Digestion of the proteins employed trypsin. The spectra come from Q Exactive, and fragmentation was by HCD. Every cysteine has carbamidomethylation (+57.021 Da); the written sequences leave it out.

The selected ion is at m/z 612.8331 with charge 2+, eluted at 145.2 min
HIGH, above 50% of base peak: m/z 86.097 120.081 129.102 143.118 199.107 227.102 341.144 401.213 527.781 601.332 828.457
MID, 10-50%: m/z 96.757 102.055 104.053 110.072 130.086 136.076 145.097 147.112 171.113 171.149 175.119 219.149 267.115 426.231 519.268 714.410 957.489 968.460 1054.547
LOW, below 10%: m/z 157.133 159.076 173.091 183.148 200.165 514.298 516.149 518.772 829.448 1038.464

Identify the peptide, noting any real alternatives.
VAPENISLPER [99%]

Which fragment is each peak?
Imm-L/I = 86.10, Imm-E = 102.06, a2 = 143.12, b2 = 171.11, y1 = 175.12, internal PE-28 = 199.11, internal PE = 227.10, internal PEN = 341.14, y3 = 401.21, y4 = 514.30, y9-18(2+) = 518.77, y9-17(2+) = 519.27, y9(2+) = 527.78, y5 = 601.33, y6 = 714.41, y7 = 828.46, y8 = 957.49, y9 = 1054.55

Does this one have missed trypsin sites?
No site was missed.

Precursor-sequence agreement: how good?
The m/z should be 612.8328 in theory, so the error is +0.5 ppm.

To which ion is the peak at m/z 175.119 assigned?
That's y1 at m/z 175.119, in other words the last residue (R), charge 1+.